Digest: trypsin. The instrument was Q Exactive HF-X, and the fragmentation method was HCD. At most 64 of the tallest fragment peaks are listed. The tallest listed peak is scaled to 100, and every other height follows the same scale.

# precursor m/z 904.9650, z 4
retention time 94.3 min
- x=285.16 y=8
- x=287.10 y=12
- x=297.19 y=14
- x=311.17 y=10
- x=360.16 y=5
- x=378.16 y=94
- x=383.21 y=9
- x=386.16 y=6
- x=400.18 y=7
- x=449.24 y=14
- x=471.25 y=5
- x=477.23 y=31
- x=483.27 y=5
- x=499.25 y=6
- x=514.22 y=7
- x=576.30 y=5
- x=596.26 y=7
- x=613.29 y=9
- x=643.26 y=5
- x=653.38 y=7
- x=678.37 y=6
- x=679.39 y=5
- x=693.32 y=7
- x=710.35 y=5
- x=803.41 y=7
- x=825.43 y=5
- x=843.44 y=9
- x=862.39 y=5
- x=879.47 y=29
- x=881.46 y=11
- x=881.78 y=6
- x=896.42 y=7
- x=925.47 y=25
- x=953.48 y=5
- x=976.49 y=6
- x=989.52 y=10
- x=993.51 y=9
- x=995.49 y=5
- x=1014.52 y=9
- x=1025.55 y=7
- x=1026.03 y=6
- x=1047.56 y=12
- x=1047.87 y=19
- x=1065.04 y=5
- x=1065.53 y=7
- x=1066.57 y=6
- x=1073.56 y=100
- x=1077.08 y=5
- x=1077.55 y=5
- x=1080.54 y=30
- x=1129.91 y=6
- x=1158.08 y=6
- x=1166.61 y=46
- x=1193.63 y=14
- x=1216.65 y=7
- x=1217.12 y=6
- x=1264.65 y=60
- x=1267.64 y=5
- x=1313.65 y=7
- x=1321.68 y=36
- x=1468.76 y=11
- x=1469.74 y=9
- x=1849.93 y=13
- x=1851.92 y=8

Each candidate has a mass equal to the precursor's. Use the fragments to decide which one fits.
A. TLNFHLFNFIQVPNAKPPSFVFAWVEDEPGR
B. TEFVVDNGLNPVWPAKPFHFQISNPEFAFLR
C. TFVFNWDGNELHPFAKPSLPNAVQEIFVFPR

B. Matched ions (b and y): 2 for A, 21 for B and 0 for C.

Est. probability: 99%
Fragment ions: int(NGL) = 285.16; int(DNG) = 287.10; int(PAK) = 297.19; int(NPV) = 311.17; b3-H2O = 360.16; b3 = 378.16; int(PVW) = 383.21; int(VDNG) = 386.16; int(DNGL) = 400.18; a4 = 449.24; b4 = 477.23; int(WPAK) = 483.27; b5 = 576.30; y5 = 653.38; int(PAKPFH) = 678.37; y13^2 = 803.41; y21^3 = 843.44; b8 = 862.39; y7 = 879.47; y22^3 = 881.46; y15^2 = 925.47; y8-NH3 = 976.49; y16^2 = 989.52; y8 = 993.51; y26^3 = 1014.52; y18-NH3^2 = 1065.04; y18^2 = 1073.56; y9 = 1080.54; y19-NH3^2 = 1158.08; y19^2 = 1166.61; y10 = 1193.63; y21^2 = 1264.65; b12-H2O = 1267.64; y11 = 1321.68; y12 = 1468.76; y15 = 1849.93